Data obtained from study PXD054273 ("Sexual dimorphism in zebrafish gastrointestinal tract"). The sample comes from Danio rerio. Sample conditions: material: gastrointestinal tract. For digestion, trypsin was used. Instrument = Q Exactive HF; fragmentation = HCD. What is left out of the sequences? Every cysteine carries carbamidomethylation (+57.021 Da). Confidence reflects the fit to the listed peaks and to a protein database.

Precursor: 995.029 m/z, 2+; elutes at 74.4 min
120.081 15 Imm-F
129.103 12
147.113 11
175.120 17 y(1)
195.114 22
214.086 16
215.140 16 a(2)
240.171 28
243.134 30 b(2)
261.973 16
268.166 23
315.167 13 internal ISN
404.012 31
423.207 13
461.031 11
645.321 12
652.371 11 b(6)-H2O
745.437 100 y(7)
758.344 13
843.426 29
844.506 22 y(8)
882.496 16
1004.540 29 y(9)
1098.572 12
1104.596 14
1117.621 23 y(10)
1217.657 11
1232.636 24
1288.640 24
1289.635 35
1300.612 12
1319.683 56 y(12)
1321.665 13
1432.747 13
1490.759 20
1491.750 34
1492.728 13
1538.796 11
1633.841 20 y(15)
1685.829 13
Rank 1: ELISNLSDLCVPFGGLVR
Est. probability: 99%
Competing matches: -
Intensity explained: 41%; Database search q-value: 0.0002; Neutral mass: 1988.043 Da